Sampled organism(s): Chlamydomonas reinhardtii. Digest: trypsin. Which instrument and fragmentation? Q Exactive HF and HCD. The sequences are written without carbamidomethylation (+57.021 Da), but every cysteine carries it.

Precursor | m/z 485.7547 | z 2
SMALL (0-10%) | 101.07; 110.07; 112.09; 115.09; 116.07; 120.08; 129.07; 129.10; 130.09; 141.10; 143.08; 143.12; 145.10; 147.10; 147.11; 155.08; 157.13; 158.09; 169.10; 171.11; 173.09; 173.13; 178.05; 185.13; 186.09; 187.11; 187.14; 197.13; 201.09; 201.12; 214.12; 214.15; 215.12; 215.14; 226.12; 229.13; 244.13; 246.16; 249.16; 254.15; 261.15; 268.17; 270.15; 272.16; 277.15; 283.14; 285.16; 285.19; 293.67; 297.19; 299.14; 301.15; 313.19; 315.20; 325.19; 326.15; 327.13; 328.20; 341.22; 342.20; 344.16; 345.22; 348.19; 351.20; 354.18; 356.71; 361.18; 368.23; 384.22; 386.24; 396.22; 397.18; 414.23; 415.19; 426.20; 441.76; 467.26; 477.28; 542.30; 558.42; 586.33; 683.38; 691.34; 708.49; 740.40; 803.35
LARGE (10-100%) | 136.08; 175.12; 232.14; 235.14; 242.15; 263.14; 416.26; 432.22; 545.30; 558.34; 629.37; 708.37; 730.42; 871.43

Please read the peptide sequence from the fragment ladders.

From precursor m/z 485.7547 and charge 2+, the neutral mass comes to 969.495 Da.

y ladder as read from the C-terminus, with water plus a proton (19.018) as the base:
y1 175.12: +156.10 = R
y2 232.14: +57.02 = G
y3 361.18: +129.04 = E
y4 432.22: +71.04 = A
y5 545.30: +113.08 = L/I
y6 708.37: +163.07 = Y
y7 871.43: +163.06 = Y
From the final y ion to the whole peptide (MH+): 99.07 = V

b series | from N-terminus | start H+ (1.007):
b2 263.14: +262.13 = a mass that would fit V + Y
b3 426.20: +163.06 = Y

The matched sequence, VYYLAEGR, has a theoretical mass of 969.492 Da. Caveat: nothing in these steps tells L from I.

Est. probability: 99%
Matched peaks:
m/z 136.08: imm(Y)
m/z 235.14: a(2)
m/z 708.37: y(6)
m/z 545.30: y(5)
m/z 432.22: y(4)
m/z 263.14: b(2)
m/z 175.12: y(1)
m/z 232.14: y(2)
m/z 871.43: y(7)
m/z 249.16: int. YL-CO
m/z 173.09: int. AE-CO
m/z 158.09: y(1)-NH3
m/z 299.14: int. YY-CO
m/z 277.15: int. YL
m/z 361.18: y(3)
m/z 327.13: int. YY
m/z 691.34: y(6)-NH3
m/z 415.19: y(4)-NH3
m/z 185.13: int. LA
m/z 157.13: int. LA-CO
m/z 215.12: y(2)-NH3
m/z 201.09: int. AE
m/z 426.20: b(3)
m/z 112.09: imm(R-NH3)
m/z 348.19: int. YLA
m/z 344.16: y(3)-NH3
Probably mixed in: AGLTAAAAVAR, 2+, precursor 486.29. Ions: b(2) 129.07, b(3) 242.15, y(2) 246.16, y(3) 345.22, b(5) 414.23, y(4) 416.26, y(6) 558.34, y(7) 629.37, y(8) 730.42